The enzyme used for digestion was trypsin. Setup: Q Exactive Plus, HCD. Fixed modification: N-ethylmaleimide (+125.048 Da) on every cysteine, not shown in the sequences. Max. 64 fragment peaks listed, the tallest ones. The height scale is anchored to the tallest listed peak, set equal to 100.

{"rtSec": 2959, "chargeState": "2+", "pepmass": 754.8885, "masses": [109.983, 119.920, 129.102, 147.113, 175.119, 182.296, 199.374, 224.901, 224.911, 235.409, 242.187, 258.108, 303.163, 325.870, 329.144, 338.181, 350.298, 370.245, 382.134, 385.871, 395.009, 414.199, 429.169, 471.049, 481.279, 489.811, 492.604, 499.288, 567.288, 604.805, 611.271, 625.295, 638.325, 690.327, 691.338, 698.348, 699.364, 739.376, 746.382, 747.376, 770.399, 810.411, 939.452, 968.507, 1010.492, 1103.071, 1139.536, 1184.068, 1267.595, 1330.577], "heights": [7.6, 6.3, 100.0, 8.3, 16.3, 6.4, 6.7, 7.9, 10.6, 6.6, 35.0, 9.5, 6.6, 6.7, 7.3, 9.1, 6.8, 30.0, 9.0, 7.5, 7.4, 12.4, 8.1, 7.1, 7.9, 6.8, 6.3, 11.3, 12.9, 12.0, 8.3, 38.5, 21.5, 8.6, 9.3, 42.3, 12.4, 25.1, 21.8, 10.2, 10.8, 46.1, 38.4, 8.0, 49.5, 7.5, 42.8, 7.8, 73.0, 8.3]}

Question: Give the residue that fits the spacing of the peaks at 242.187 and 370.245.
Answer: A difference of 128.058 is observed; it matches glutamine (Q), residue mass 128.059.

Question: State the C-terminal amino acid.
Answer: R (arginine).

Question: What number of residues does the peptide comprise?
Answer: Residues: 13.

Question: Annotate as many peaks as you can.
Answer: 175.119 y1 +R; 338.181 y2 +Y; 567.288 y4 +TQ; 638.325 y5 +A; 739.376 y6 +T; 810.411 y7 +A; 939.452 y8 +E; 1010.492 y9 +A; 1139.536 y10 +E; 1267.595 y11 +Q; 698.348 y12 2+ +K; 242.187 b2 +LK; 370.245 b3 +Q; 499.288 b4 +E; 699.364 b6 +AE; 770.399 b7 +A; 625.295 y11-H2O 2+; 481.279 b4-H2O; 746.382 prec-NH3 2+; 258.108 int. QE; 329.144 int. QEA

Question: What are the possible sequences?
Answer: LKQEAEATATQYR 99%